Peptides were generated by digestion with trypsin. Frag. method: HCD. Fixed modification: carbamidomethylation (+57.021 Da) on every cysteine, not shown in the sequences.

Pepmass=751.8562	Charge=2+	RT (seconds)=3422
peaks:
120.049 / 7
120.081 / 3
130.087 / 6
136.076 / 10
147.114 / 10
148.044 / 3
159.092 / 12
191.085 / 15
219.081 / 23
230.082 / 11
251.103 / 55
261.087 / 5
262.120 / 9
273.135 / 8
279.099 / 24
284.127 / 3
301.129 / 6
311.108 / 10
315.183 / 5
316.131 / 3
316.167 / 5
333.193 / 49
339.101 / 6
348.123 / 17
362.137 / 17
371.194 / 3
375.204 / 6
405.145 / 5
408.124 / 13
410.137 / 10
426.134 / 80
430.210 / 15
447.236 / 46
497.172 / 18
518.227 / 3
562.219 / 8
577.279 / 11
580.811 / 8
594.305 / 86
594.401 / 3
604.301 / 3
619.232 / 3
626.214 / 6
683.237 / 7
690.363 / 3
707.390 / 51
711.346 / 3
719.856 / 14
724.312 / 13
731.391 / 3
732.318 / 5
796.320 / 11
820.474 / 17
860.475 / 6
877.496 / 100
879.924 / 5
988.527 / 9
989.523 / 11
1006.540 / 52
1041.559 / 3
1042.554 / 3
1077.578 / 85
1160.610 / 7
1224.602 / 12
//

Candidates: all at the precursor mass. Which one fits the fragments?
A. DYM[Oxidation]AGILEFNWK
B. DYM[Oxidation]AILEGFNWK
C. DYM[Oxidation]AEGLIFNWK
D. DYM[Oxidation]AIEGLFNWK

C, which is DYM[Oxidation]AEGLIFNWK. Count the b and y ions that match: 10 for A, 10 for B, 16 for C and 12 for D.

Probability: 0.99
Fragment matches:
y1: 147.114
y2: 333.193
y3: 447.236
y4: 594.305
y5: 707.390
y6: 820.474
y7: 877.496
y8: 1006.540
y9: 1077.578
y10: 1224.602
b2: 279.099
b3: 426.134
b4: 497.172
b5: 626.214
b6: 683.237
b7: 796.320
y1-NH3: 130.087
y2-H2O: 315.183
y2-NH3: 316.167
y3-NH3: 430.210
y4-NH3: 577.279
y5-NH3: 690.363
y7-NH3: 860.475
y8-H2O: 988.527
y10-CH4SO: 1160.610
y10-NH3++: 604.301
b2-H2O: 261.087
b3-CH4SO: 362.137
b3-H2O: 408.124
b5-CH4SO: 562.219
b7-CH4SO: 732.318
a2: 251.103
precursor-CH4SO++: 719.856
internal-M[Oxidation]A-CO: 191.085
internal-M[Oxidation]A: 219.081
internal-FN: 262.120
internal-NW-CO: 273.135
internal-NW: 301.129
internal-YM[Oxidation]: 311.108
internal-M[Oxidation]AE: 348.123
internal-AEGL: 371.194
internal-IFN: 375.204
internal-M[Oxidation]AEG: 405.145
imm(F): 120.081
imm(Y): 136.076
imm(W): 159.092
y8-H2O 13C: 989.523